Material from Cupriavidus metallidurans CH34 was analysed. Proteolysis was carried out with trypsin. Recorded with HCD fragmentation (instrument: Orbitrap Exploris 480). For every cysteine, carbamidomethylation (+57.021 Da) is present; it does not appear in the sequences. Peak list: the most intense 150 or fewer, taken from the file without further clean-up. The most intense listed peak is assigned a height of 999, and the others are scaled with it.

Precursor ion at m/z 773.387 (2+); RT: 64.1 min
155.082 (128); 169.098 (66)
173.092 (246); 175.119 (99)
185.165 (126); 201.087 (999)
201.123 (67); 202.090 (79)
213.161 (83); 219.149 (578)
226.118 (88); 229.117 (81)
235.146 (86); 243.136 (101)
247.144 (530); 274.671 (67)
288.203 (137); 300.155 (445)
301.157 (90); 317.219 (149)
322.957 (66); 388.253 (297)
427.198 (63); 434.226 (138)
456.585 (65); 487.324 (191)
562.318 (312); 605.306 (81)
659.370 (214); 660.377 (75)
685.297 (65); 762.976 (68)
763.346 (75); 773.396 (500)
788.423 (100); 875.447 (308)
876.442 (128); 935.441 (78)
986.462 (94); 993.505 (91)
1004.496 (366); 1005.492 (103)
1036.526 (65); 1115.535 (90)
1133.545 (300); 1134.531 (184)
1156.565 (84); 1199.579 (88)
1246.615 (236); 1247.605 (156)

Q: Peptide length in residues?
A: Length: 15 residues.

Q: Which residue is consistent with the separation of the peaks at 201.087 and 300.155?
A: The difference is 99.068, which corresponds to valine (V), residue mass 99.068.

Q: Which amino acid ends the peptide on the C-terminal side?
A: K, lysine.

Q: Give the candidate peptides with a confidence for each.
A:
- AEVLEESEGDVAGIK (99%)

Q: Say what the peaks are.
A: 201.09 -> b2, 300.16 -> b3, 1004.50 -> y10, 875.45 -> y9, 1133.55 -> y11, 388.25 -> y4, 173.09 -> a2, 1246.62 -> y12, 659.37 -> y7, 487.32 -> y5, 317.22 -> y3, 185.17 -> int. VL-CO, 1005.49 -> y10 isotope, 243.14 -> int. LE, 788.42 -> y8, 301.16 -> b3 isotope, 1115.54 -> y11-H2O, 213.16 -> int. VL, 229.12 -> int. EV, 202.09 -> b2 isotope, 660.38 -> y7 isotope, 201.12 -> int. EV-CO

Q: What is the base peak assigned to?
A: m/z 201.087 is labelled b2, which refers to the first 2 residues (AE), charge 1+.

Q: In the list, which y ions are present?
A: y3, y4, y5, y7, y8, y9, y10, y11 and y12.

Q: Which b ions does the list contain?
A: b2 and b3.